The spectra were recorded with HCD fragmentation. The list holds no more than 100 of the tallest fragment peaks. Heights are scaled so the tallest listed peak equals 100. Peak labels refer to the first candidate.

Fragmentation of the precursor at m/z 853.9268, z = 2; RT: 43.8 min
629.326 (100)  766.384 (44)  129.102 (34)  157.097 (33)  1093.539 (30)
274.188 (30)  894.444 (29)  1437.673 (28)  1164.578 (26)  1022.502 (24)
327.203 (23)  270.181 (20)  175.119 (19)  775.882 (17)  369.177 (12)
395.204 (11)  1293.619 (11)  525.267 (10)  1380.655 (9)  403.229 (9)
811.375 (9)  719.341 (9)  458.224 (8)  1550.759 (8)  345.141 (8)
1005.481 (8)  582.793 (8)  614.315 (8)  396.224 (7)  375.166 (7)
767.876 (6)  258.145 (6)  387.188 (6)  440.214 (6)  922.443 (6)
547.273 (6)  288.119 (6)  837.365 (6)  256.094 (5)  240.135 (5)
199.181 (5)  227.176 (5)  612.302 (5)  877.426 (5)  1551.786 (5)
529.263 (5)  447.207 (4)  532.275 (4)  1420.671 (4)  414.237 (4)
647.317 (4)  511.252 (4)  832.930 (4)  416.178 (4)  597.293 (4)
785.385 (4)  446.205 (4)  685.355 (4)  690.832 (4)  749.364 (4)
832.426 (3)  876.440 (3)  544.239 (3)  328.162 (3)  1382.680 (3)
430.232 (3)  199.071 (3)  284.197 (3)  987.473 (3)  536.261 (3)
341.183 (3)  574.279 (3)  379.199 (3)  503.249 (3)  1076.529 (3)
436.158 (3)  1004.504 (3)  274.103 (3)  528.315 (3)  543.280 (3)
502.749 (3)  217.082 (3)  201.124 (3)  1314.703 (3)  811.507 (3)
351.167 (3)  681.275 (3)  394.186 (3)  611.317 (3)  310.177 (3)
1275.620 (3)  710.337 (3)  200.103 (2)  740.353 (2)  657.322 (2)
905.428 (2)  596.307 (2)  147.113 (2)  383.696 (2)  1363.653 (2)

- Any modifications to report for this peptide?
  Yes. What should be reported: carbamylation on the N-terminus.

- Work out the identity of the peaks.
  [(175.119, "y1"), (274.188, "y2"), (403.229, "y3"), (532.275, "y4"), (629.326, "y5"), (766.384, "y6"), (894.444, "y7"), (1022.502, "y8"), (1093.539, "y9"), (547.273, "y9 2+"), (1164.578, "y10"), (582.793, "y10 2+"), (1293.619, "y11"), (647.317, "y11 2+"), (1380.655, "y12"), (690.832, "y12 2+"), (1437.673, "y13"), (719.341, "y13 2+"), (1550.759, "y14"), (775.882, "y14 2+"), (157.097, "b1"), (270.181, "b2"), (327.203, "b3"), (414.237, "b4"), (543.280, "b5"), (614.315, "b6"), (685.355, "b7"), (611.317, "y5-H2O"), (612.302, "y5-NH3"), (749.364, "y6-NH3"), (876.440, "y7-H2O"), (877.426, "y7-NH3"), (1005.481, "y8-NH3"), (502.749, "y8-H2O 2+"), (574.279, "y10-NH3 2+"), (1275.620, "y11-H2O"), (710.337, "y13-H2O 2+"), (396.224, "b4-H2O"), (525.267, "b5-H2O"), (596.307, "b6-H2O"), (129.102, "a1"), (199.071, "internal SE-H2O"), (200.103, "internal AQ"), (217.082, "internal SE"), (240.135, "internal LGS-H2O"), (256.094, "internal GSE-H2O"), (258.145, "internal LGS"), (274.103, "internal GSE"), (288.119, "internal SEA"), (328.162, "internal AQQ"), (345.141, "internal GSEA"), (387.188, "internal LGSE"), (394.186, "internal QQH"), (503.249, "y8-H2O 2+ 13C")]

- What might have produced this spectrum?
  [Carbamyl]-ILGSEAAQQHPEEVR
Assignment confidence: high